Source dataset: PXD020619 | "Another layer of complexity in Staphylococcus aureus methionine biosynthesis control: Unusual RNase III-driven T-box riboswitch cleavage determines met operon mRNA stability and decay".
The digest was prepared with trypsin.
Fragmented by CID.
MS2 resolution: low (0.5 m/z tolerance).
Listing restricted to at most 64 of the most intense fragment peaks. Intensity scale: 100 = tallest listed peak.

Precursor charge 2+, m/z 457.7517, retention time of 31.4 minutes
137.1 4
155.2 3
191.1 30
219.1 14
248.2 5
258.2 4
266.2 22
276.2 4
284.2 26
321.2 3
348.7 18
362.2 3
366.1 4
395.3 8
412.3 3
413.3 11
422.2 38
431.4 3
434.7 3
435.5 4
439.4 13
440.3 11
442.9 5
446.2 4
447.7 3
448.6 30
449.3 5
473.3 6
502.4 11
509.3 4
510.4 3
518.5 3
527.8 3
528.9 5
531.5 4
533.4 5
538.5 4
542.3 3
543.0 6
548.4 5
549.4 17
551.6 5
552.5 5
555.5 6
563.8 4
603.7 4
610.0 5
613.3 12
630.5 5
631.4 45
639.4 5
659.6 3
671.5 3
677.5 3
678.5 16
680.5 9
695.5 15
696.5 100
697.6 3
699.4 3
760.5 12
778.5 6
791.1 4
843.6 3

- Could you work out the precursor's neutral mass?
  913.489 Da, where the mass equals 2 times (m/z − 1.00728).

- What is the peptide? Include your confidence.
  AFFK(+8)EEK(+8) (prob. 99%)

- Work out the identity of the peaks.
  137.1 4 ?
155.2 3 y1
191.1 30 a2
219.1 14 b2
248.2 5 ?
258.2 4 ?
266.2 22 y2-H2O or y4-H2O^2+
276.2 4 ?
284.2 26 y2
321.2 3 ?
348.7 18 y5^2+
362.2 3 ?
366.1 4 ?
395.3 8 y3-H2O
412.3 3 ?
413.3 11 y3
422.2 38 y6^2+
431.4 3 ?
434.7 3 ?
435.5 4 ?
439.4 13 ?
440.3 11 ?
442.9 5 ?
446.2 4 ?
447.7 3 ?
448.6 30 ?
449.3 5 ?
473.3 6 ?
502.4 11 b4
509.3 4 ?
510.4 3 ?
518.5 3 ?
527.8 3 ?
528.9 5 ?
531.5 4 y4-H2O
533.4 5 ?
538.5 4 ?
542.3 3 ?
543.0 6 ?
548.4 5 ?
549.4 17 y4
551.6 5 ?
552.5 5 ?
555.5 6 ?
563.8 4 ?
603.7 4 ?
610.0 5 ?
613.3 12 b5-H2O
630.5 5 ?
631.4 45 b5
639.4 5 ?
659.6 3 ?
671.5 3 ?
677.5 3 ?
678.5 16 y5-H2O
680.5 9 ?
695.5 15 ?
696.5 100 y5
697.6 3 y5 isotope
699.4 3 ?
760.5 12 b6
778.5 6 ?
791.1 4 ?
843.6 3 y6

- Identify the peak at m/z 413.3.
  m/z 413.3 is labelled y3, which refers to the last 3 residues (EEK), charge 1+.

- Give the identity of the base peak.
  The signal at m/z 696.5 corresponds to y5, namely the last 5 residues (FKEEK), charge 1+.

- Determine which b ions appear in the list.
  b2, b4, b5 and b6.